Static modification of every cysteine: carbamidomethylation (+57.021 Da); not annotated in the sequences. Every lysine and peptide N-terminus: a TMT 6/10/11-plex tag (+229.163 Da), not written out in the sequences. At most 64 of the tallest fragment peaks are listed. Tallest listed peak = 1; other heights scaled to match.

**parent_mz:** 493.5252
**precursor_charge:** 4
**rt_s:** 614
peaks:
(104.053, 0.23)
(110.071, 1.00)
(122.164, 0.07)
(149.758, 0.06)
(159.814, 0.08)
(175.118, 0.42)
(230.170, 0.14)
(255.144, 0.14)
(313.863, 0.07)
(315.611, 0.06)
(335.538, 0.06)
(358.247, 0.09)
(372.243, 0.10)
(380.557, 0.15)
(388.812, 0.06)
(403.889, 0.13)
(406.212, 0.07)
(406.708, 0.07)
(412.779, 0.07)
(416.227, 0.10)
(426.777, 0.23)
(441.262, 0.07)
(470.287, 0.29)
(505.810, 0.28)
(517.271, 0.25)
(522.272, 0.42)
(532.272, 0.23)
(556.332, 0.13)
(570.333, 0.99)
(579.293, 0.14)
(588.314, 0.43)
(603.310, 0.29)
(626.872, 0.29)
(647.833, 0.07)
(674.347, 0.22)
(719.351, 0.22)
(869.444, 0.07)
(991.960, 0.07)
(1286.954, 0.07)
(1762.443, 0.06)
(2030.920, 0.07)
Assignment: KAGHSAELMATGSPR [99%]
Elemental formula: C78[13C]8H145N23[15N]2O25S
Theoretical neutral mass: 1970.0773 Da
Mass error: -2.9 ppm
Share of listed intensity explained: 66%
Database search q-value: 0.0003
From protein: Histidine--tRNA ligase (hisS, A0A3T1CEF0)
Measured neutral mass: 1970.072 Da
Stretches of unproven order: K1-G3, G12-P14
Matched peaks: {"immonium M": 104.053, "immonium H": 110.071, "y(1)": 175.118, "intact tag": 230.170, "y(2)-NH3": 255.144, "b(5)+++": 313.863, "b(3)++": 358.247, "b(7)+++": 380.557, "y(4)": 416.227, "b(4)++": 426.777, "b(5)++": 470.287, "b(6)++": 505.810, "y(5)": 517.271, "b(7)++": 570.333, "y(6)": 588.314, "b(8)++": 626.872, "y(7)": 719.351}

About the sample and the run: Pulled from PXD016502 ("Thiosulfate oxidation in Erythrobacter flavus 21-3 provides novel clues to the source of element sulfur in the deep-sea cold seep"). The sample was taken from Qipengyuania flava. Sample details: strain: 21-3; genome: CP032228; material: cells; genotype: wild type; medium: 2216E marine broth in artificial seawater. The digest was prepared with trypsin. Recorded with HCD fragmentation (instrument: Q Exactive Plus).